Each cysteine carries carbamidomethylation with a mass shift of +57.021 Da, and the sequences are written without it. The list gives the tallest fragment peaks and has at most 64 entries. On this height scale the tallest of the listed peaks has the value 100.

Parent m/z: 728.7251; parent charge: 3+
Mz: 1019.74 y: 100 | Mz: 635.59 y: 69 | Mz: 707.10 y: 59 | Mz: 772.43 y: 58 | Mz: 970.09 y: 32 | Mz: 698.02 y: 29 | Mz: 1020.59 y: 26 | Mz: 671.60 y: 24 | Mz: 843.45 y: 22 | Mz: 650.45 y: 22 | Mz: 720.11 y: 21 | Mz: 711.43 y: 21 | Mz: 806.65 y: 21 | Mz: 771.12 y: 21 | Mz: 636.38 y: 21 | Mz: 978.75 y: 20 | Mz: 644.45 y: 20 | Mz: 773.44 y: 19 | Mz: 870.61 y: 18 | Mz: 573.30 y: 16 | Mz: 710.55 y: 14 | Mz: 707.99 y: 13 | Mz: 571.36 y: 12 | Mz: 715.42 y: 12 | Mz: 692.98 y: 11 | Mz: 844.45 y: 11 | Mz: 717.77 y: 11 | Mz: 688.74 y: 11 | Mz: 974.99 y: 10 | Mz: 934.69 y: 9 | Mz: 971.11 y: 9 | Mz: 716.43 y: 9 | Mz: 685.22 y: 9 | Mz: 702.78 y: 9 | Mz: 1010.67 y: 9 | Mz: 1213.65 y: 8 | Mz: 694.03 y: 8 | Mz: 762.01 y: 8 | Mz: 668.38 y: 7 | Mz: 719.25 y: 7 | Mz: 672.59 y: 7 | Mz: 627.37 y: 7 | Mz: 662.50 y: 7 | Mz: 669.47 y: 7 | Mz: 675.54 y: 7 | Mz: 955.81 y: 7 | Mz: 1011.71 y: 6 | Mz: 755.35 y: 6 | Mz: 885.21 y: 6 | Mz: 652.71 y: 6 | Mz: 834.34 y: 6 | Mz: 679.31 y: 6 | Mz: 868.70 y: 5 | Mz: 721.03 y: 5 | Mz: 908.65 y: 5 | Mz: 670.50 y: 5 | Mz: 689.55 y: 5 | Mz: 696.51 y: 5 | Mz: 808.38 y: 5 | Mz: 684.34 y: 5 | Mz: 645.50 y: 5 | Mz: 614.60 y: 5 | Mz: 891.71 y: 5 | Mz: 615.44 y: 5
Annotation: 573.30 is y5+ | 627.37 is y6-NH3+ | 644.45 is y6+ | 645.50 is y6+ iso1 | 650.45 is b7-H2O+ | 668.38 is b7+ | 671.60 is b13++ | 698.02 is b14-H2O++ | 707.10 is b14++ | 715.42 is y7+ | 771.12 is b16++ | 772.43 is y8+ | 773.44 is y8+ iso1 | 806.65 is b17++ | 843.45 is y9+ | 844.45 is y9+ iso1 | 870.61 is b18++ or b9+ | 934.69 is b19++ | 970.09 is b20++ | 1010.67 is b21-H2O++ | 1019.74 is b21++
Proposed sequence: KLVQGAASDQETLAGAAQQAVK
Est. probability: 99%
Monoisotopic mass: 2183.1546 Da; Intensity explained: 54%; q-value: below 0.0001

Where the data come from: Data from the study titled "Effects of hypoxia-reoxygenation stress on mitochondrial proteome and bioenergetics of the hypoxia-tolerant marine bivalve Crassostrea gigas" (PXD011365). organism=Magallana gigas. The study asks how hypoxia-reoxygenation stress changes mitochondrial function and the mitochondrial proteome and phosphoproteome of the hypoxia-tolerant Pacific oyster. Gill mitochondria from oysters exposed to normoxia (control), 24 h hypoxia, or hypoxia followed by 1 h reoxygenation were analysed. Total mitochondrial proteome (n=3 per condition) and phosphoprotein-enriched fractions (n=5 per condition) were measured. The sample: material: gill mitochondria; extract: phosphoprotein-enriched mitochondrial proteins. Enzyme used for proteolysis: trypsin. Fragment masses are of low resolution, good to about 0.5 m/z.